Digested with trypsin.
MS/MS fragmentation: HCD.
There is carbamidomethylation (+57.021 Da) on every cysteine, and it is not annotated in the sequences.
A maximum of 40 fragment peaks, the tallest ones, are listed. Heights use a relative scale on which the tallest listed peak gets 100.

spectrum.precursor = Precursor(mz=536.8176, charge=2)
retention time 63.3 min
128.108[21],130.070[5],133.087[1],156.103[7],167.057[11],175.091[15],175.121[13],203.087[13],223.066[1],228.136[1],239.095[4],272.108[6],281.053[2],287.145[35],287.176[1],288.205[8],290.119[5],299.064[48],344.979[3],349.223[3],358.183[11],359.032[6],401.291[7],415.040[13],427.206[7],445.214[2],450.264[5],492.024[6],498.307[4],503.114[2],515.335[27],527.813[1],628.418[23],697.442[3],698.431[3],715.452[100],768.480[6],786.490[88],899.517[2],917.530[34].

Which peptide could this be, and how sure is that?
[Acetyl]-IMASLNLLR
Conf.: very strong

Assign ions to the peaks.
a1 = 128.11, b1 = 156.10, MA-CO internal = 175.09, y1 = 175.12, MA internal = 203.09, LN internal = 228.14, MAS-H2O internal = 272.11, b2 = 287.15, y2 = 288.21, MAS internal = 290.12, y6-H2O²⁺ = 349.22, b3 = 358.18, y3 = 401.29, b4-H2O = 427.21, b4 = 445.21, y8-H2O²⁺ = 450.26, y4-NH3 = 498.31, y4 = 515.34, parent-H2O²⁺ = 527.81, y5 = 628.42, y6-H2O = 697.44, y6-NH3 = 698.43, y6 = 715.45, y7-H2O = 768.48, y7 = 786.49, y8-H2O = 899.52, y8 = 917.53

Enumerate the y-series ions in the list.
y1, y2, y3, y4, y5, y6, y7 and y8.

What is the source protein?
Glomulin (GLMN, Q92990), residues 471 to 479.

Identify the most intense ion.
m/z 715.452: y6, the last 6 residues (SLNLLR), charge 1+.